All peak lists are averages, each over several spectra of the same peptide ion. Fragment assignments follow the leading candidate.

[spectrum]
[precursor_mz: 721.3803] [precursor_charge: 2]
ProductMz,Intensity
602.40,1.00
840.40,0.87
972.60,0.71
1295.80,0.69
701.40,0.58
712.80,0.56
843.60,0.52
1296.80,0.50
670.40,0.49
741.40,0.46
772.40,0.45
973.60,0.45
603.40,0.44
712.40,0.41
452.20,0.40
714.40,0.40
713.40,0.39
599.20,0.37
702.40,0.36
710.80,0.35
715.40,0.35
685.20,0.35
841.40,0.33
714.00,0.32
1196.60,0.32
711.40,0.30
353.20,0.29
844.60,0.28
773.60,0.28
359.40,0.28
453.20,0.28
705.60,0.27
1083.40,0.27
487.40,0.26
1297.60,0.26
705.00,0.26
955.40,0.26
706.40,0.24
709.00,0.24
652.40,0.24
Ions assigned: {"602.40": "y5", "840.40": "b9", "972.60": "y9", "1295.80": "b13", "701.40": "y6", "712.80": "prec-H2O++", "843.60": "y8", "1296.80": "b13 isotope", "670.40": "b7", "741.40": "b8", "772.40": "y7", "973.60": "y9 isotope", "603.40": "y5 isotope", "452.20": "b5-H2O", "599.20": "b6", "841.40": "b9 isotope", "1196.60": "b12", "353.20": "b4-H2O", "844.60": "y8 isotope", "773.60": "y7 isotope", "359.40": "y3", "1083.40": "b11", "487.40": "y4", "955.40": "b10", "652.40": "b7-H2O"}
What it could be: {"DPASVEAAVDQLVK": "99%"}
Share of listed intensity explained: 70%
Cleavages seen: 9 of 13
Stretches of unproven order: D1-V5

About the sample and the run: Sample species: Danio rerio. Ion dissociation was performed by CID. Low-resolution MS/MS; allow 0.5 m/z on fragment masses.